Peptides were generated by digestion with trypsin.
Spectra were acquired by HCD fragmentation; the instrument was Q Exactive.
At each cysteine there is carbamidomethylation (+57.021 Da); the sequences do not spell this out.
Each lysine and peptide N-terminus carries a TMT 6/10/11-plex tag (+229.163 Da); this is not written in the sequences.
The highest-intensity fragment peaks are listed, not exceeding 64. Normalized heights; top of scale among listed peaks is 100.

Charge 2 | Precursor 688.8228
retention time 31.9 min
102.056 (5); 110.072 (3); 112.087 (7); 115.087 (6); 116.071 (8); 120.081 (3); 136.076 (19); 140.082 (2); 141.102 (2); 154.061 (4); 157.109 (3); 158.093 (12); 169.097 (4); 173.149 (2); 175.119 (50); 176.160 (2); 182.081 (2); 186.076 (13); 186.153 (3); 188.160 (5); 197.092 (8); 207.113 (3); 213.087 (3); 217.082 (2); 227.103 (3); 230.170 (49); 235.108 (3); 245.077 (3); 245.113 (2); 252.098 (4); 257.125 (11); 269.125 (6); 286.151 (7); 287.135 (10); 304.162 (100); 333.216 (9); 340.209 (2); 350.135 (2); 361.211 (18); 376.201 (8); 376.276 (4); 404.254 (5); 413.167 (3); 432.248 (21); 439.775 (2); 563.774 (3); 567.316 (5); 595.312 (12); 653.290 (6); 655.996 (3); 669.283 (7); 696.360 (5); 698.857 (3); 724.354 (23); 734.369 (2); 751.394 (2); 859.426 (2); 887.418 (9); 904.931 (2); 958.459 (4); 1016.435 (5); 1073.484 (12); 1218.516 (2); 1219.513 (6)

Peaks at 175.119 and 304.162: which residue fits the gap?
Spacing 129.043 -> glutamate (E), residue mass 129.043.

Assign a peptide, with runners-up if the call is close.
MAYEYADER [very strong]

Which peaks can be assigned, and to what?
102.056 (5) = Imm-E; 110.072 (3) = none; 112.087 (7) = Imm-R-NH3; 115.087 (6) = none; 116.071 (8) = none; 120.081 (3) = none; 136.076 (19) = Imm-Y; 140.082 (2) = none; 141.102 (2) = none; 154.061 (4) = none; 157.109 (3) = y1-H2O; 158.093 (12) = y1-NH3; 169.097 (4) = none; 173.149 (2) = none; 175.119 (50) = y1; 176.160 (2) = none; 182.081 (2) = none; 186.076 (13) = none; 186.153 (3) = none; 188.160 (5) = none; 197.092 (8) = none; 207.113 (3) = int(AY-CO); 213.087 (3) = none; 217.082 (2) = int(DE-CO); 227.103 (3) = none; 230.170 (49) = tag ion; 235.108 (3) = int(AY); 245.077 (3) = int(DE); 245.113 (2) = none; 252.098 (4) = none; 257.125 (11) = none; 269.125 (6) = none; 286.151 (7) = y2-H2O; 287.135 (10) = y2-NH3; 304.162 (100) = y2; 333.216 (9) = a1; 340.209 (2) = none; 350.135 (2) = int(YAD); 361.211 (18) = b1; 376.201 (8) = none; 376.276 (4) = none; 404.254 (5) = a2; 413.167 (3) = none; 432.248 (21) = b2; 439.775 (2) = none; 563.774 (3) = none; 567.316 (5) = a3; 595.312 (12) = b3; 653.290 (6) = y5; 655.996 (3) = none; 669.283 (7) = none; 696.360 (5) = a4; 698.857 (3) = none; 724.354 (23) = b4; 734.369 (2) = none; 751.394 (2) = none; 859.426 (2) = a5; 887.418 (9) = b5; 904.931 (2) = none; 958.459 (4) = b6; 1016.435 (5) = y8; 1073.484 (12) = b7; 1218.516 (2) = none; 1219.513 (6) = none

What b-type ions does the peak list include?
b1, b2, b3, b4, b5, b6 and b7.

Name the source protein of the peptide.
Small ribosomal subunit protein uS14m (Mrps14, Q9CR88), residues 43 to 51.

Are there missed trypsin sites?
Missed sites: 0.

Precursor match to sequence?
The computed m/z is 688.8213; the error is therefore +2.1 ppm.